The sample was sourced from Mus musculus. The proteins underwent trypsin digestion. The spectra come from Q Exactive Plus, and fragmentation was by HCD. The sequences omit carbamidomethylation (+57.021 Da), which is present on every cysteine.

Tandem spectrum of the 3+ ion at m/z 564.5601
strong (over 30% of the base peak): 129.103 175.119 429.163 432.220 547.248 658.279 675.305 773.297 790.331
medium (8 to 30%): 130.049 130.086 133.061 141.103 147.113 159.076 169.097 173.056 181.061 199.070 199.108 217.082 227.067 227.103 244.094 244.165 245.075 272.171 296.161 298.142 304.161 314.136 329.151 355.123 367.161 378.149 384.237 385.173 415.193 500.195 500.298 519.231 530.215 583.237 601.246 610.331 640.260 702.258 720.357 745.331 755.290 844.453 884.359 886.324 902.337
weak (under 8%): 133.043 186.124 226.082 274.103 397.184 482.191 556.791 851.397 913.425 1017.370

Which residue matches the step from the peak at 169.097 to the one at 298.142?
The distance between the peaks is 129.045, which fits the residue mass of glutamate (E), 129.043.

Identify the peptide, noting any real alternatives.
APESDTGDEDQDQER
P(correct): 0.90
Next best: PAESDTGDEDQDQER [0.05]

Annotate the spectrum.
a2+	141.103
TG internal	159.076
b2+	169.097
GD internal	173.056
y1+	175.119
ES-H2O internal	199.070
PE-CO internal	199.108
ES internal	217.082
DE-H2O internal	227.067
PE internal	227.103
DQ internal	244.094
DE internal	245.075
DTG internal	274.103
b3+	298.142
y2+	304.161
PES internal	314.136
y5-H2O++	329.151
b4-H2O+	367.161
b4+	385.173
y3-NH3+	415.193
PESD internal	429.163
y3+	432.220
b5-H2O+	482.191
b5+	500.195
y4-NH3+	530.215
y4+	547.248
b6-H2O+	583.237
b6+	601.246
b7-H2O+	640.260
y5+	675.305
b8-H2O+	755.290
b8+	773.297
y6+	790.331
b9+	902.337
b10+	1017.370

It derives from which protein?
Erythrocyte membrane protein band 4.1 like 1 (Epb41l1, E9PV14), residues 1252 to 1266.

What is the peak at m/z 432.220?
It is y3+ at m/z 432.220: the last 3 residues (QER), charge 1+.